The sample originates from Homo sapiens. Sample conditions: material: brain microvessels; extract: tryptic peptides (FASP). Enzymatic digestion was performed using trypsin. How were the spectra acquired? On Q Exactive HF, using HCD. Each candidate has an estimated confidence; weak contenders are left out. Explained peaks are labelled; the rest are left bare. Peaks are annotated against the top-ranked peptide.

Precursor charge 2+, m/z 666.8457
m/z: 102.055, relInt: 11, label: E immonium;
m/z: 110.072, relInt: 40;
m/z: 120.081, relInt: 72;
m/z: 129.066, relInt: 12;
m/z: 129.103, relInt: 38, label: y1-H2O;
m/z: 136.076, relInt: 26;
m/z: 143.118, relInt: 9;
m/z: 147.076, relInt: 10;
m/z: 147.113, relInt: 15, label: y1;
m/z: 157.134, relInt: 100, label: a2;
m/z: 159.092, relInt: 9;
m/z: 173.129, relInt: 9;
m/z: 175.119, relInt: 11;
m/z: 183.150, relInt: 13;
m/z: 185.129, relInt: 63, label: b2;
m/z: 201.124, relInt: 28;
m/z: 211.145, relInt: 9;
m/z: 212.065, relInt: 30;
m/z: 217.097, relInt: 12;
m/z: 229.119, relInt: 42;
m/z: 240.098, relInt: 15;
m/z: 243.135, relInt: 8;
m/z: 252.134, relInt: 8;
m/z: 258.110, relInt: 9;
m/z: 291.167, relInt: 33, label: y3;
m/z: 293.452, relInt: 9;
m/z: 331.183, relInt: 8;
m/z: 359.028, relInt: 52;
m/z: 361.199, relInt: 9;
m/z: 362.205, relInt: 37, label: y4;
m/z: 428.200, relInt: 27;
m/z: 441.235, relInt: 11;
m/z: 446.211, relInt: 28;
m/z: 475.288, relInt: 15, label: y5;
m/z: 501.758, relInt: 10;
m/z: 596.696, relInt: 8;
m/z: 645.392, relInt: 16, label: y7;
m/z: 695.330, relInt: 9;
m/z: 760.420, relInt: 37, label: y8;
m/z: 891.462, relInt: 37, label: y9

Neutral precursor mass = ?
Using (m/z − 1.00728) × 2, the mass is 1331.677 Da.

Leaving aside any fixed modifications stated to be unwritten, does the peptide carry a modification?
No, none to report.

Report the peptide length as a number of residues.
13 residues.

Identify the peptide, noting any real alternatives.
ALEQMDGIIAGSK
Certainty: 99%
Next best: nothing close

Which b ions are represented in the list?
b2.

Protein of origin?
Liprin-beta-1 (PPFIBP1, Q86W92), residues 12 to 24.

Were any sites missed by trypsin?
Zero missed sites.

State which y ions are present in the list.
y1, y3, y4, y5, y7, y8 and y9.